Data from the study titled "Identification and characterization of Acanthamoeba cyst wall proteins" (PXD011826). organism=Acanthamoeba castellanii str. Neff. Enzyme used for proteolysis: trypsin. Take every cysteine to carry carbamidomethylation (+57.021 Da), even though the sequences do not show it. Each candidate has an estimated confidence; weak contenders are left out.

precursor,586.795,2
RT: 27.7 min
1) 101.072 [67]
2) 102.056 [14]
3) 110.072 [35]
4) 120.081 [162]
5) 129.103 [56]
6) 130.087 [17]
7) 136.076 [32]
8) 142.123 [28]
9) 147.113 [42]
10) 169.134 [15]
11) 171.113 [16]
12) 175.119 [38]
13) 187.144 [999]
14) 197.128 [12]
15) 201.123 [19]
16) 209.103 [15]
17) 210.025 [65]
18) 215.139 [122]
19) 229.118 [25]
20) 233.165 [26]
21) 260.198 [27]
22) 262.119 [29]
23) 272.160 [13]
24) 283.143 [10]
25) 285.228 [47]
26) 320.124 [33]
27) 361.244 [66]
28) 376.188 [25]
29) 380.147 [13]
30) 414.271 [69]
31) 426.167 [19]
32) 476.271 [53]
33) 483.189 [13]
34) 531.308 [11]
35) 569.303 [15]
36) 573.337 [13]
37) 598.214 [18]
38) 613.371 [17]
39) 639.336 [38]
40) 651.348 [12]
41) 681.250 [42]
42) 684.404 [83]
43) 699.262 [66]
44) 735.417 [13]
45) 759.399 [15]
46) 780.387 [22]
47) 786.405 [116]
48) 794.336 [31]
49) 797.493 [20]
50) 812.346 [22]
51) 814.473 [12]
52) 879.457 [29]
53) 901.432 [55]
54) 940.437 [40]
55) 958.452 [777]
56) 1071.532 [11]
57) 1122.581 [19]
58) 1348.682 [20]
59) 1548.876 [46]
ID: TIGDFYDTIK - confident, 99%
PTMs: none | Chemical formula: C54H81N11O18 | Calculated monoisotopic mass: 1171.5761 Da | Explained intensity: 74% | Backbone bonds with an ion: 9 of 9 | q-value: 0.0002 | Protein: DUF2267 domain-containing protein (ACA1_057410, L8GYF5) | Order not shown by the fragments: none
Matched peaks: 120.081 = imm F, 129.103 = y1-18, 130.087 = y1-17, 136.076 = imm Y, 147.113 = y1, 171.113 = int(IG), 187.144 = a2, 197.128 = b2-18, 215.139 = b2, 260.198 = y2, 272.160 = b3, 320.124 = int(GDF), 361.244 = y3, 380.147 = int(YDT), 426.167 = int(DFY), 476.271 = y4, 483.189 = int(GDFY), 639.336 = y5, 786.405 = y6, 794.336 = b7-18, 812.346 = b7, 901.432 = y7, 940.437 = y8-18, 958.452 = y8, 1071.532 = y9